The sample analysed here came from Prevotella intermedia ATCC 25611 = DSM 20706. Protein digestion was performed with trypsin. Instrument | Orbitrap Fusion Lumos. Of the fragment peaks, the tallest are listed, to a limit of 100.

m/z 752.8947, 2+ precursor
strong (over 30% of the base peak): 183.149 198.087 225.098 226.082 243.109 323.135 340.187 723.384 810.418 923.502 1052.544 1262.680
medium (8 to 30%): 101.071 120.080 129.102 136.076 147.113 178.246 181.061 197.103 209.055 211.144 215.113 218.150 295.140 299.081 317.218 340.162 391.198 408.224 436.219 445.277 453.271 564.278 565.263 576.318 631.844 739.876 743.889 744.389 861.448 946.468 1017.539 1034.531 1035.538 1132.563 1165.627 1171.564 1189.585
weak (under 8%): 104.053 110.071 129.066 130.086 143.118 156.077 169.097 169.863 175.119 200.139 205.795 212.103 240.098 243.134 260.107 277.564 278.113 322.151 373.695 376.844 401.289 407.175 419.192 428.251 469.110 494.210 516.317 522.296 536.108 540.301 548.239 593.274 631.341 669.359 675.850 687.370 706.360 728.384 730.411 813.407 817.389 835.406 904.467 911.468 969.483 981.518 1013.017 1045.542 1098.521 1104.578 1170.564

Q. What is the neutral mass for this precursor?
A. Subtract 1.00728 from the m/z and multiply the result by 2: 1503.775 Da.

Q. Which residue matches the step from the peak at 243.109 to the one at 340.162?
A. A difference of 97.053 is observed; it matches proline (P), residue mass 97.053.

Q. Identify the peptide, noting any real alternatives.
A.
* QNPLELSFMQVAK | high, 99%

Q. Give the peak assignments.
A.
101.071: a1
104.053: M immonium
120.080: F immonium
129.102: y1-18
130.086: y1-17
147.113: y1
183.149: internal PL-28
200.139: y2-18
211.144: internal PL
212.103: internal NP
215.113: a2
218.150: y2
225.098: b2-18
226.082: b2-17
243.109: b2
243.134: internal LE
260.107: internal MQ
317.218: y3
322.151: b3-18
323.135: b3-17
340.162: b3
340.187: internal PLE
407.175: internal FMQ
428.251: y4-17
436.219: b4-17
445.277: y4
453.271: internal PLEL
494.210: internal SFMQ
540.301: internal PLELS
564.278: b5-18
565.263: b5-17
576.318: y5
631.844: y11^2+
687.370: internal PLELSF
706.360: y6-17
723.384: y6
743.889: precursor-18^2+
744.389: precursor-18^2+ M+1
810.418: y7
911.468: b8-18
923.502: y8
1034.531: y9-18
1035.538: y9-18 M+1
1052.544: y9
1165.627: y10
1170.564: b10-18
1262.680: y11

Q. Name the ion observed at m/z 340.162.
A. The signal at m/z 340.162 is annotated b3: the first 3 residues (QNP), charge 1+.

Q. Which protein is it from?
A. Transcription termination/antitermination protein NusG (nusG, A0A0H5B8A8), residues 167 to 179.